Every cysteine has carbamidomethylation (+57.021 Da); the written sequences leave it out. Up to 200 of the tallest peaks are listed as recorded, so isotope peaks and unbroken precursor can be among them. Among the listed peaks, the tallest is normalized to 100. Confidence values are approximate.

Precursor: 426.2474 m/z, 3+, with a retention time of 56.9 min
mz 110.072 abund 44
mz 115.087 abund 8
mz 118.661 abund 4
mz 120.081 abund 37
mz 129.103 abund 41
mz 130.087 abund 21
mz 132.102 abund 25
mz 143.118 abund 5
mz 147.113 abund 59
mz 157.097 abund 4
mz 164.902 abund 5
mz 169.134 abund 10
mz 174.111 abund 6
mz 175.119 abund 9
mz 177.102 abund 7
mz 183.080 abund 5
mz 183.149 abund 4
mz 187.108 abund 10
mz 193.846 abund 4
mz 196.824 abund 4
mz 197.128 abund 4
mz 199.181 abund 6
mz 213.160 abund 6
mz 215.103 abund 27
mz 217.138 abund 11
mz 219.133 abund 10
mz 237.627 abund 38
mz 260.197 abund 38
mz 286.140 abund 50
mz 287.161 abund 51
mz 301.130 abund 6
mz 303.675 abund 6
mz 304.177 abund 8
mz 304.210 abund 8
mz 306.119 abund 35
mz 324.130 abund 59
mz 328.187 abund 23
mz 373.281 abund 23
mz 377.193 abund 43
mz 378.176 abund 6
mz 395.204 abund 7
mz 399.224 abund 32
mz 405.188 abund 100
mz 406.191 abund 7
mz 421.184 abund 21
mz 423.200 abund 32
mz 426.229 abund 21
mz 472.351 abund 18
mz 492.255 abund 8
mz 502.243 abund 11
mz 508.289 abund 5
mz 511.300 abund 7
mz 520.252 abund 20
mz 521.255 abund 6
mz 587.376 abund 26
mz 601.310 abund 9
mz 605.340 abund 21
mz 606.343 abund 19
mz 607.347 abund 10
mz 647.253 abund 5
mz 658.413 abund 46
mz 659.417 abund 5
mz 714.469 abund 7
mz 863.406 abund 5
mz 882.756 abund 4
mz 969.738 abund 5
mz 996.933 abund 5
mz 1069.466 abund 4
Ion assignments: 147.113 y1, 260.197 y2, 373.281 y3, 472.351 y4, 587.376 y5, 658.413 y6, 324.130 b3, 423.200 b4, 520.252 b5, 129.103 y1-18, 130.087 y1-17, 306.119 b3-18, 405.188 b4-18, 502.243 b5-18, 601.310 b6-18, 395.204 a4, 492.255 a5, 169.134 int(VP-28), 187.108 int(DV-28), 197.128 int(VP), 213.160 int(VL), 215.103 int(DV), 286.140 int(VAD), 328.187 int(DVL), 399.224 int(ADVL), 110.072 immonium H, 406.191 b4-18 13C, 521.255 b5 13C, 659.417 y6 13C
Sequence: EGHVPVADVLIK (confidence 99%)
Mods: none | Theoretical neutral mass: 1275.7187 Da | Explained intensity: 63% | Bonds covered: 9 of 11 | From protein: Ankyrin-1 (ANK1, P16157) | Position in protein: 678-689 | Protein's organism: Homo sapiens | Observed mass: 1275.720 Da | Order not fixed by the main ion series: E1-H3

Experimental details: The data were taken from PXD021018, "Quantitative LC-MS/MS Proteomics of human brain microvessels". Source organism: Homo sapiens. Sample details: material: brain microvessels; extract: tryptic peptides (FASP). Proteolysis: trypsin. Instrument: Q Exactive HF (fragmentation by HCD).